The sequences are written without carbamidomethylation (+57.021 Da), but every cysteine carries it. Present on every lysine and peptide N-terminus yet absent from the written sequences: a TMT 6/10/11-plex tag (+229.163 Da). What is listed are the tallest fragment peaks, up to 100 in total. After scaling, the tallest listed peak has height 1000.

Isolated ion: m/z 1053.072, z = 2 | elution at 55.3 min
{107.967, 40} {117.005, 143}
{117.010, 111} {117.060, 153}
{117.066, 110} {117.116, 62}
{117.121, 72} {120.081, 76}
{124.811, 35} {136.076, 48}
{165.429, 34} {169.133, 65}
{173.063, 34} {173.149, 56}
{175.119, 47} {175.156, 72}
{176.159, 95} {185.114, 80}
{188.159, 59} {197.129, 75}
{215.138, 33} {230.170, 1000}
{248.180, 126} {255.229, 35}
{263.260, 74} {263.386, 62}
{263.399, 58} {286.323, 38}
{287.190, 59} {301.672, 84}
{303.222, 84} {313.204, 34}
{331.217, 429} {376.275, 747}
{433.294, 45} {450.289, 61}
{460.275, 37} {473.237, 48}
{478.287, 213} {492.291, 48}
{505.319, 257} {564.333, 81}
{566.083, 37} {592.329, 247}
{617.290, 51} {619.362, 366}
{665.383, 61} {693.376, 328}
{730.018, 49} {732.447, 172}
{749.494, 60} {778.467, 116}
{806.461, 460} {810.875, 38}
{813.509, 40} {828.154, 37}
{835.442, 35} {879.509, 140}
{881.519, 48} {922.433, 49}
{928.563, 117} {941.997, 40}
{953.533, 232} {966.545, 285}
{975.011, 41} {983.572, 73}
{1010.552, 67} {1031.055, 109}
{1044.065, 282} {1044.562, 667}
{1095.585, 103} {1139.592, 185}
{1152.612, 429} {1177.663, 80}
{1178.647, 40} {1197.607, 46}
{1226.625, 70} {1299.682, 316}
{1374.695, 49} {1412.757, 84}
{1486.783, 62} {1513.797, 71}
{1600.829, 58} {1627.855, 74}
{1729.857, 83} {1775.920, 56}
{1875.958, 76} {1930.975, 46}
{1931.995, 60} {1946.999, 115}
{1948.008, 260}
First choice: TFNTLFGESFLNEK
Confidence: 0.99
Alternatives: none found
Modifications: only the fixed ones
Matched intensity: 69%
Backbone bonds with an ion: 13 of 13
Neutral mass: 2104.129 Da
Order not fixed by the main ion series: none
Matched peaks:
- 120.081: Imm-F
- 197.129: internal TL-H2O
- 215.138: internal TL
- 230.170: whole tag
- 303.222: a1
- 331.217: b1
- 376.275: y1
- 450.289: a2
- 460.275: b2-H2O
- 478.287: b2
- 505.319: y2
- 564.333: a3
- 592.329: b3
- 619.362: y3
- 665.383: a4
- 693.376: b4
- 732.447: y4
- 778.467: a5
- 806.461: b5
- 879.509: y5
- 953.533: b6
- 966.545: y6
- 1010.552: b7
- 1044.065: p-H2O++
- 1044.562: p-NH3++
- 1095.585: y7
- 1139.592: b8
- 1152.612: y8
- 1226.625: b9
- 1299.682: y9
- 1412.757: y10
- 1486.783: b11
- 1513.797: y11
- 1600.829: b12
- 1627.855: y12
- 1729.857: b13

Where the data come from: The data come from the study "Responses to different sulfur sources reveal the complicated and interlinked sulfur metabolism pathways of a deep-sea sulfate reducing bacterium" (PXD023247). Sample origin: Oceanidesulfovibrio marinus. Recorded for this sample: run type: fraction series; strain: CS1; material: cells. The sample was digested using trypsin. MS/MS on Q Exactive Plus, fragmentation by HCD.